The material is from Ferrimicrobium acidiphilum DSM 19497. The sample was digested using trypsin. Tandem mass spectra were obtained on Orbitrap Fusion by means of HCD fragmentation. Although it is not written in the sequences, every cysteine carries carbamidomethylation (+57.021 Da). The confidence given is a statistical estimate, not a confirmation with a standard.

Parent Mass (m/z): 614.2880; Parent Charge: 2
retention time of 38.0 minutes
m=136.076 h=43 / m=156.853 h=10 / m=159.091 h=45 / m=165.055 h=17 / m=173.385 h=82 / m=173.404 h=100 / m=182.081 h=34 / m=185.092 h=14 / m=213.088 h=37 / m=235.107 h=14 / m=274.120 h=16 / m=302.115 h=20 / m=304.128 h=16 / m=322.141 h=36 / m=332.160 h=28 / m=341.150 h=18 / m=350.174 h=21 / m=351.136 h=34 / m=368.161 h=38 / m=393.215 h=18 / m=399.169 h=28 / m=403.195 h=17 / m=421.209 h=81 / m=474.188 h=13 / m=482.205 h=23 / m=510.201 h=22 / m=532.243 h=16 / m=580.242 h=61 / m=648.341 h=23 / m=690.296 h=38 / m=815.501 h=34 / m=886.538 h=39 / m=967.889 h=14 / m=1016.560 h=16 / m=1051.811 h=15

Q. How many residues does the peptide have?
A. It contains 10 residues.

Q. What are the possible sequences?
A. VSYAVQPDWY (99%)

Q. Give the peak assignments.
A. [(136.076, "immonium Y"), (159.091, "immonium W"), (182.081, "y1"), (304.128, "int(SYA-H2O)"), (322.141, "int(SYA)"), (332.160, "b3-H2O"), (350.174, "b3"), (368.161, "y2"), (393.215, "a4"), (399.169, "int(PDW)"), (403.195, "b4-H2O"), (421.209, "b4"), (580.242, "y4"), (648.341, "b6"), (690.296, "y5-H2O")]

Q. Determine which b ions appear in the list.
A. b3, b4 and b6.

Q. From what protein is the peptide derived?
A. Cytochrome bc1 complex cytochrome b subunit (qcrB, A0A0D8FWC6), residues 293 to 302.

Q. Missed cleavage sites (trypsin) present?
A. The peptide contains none.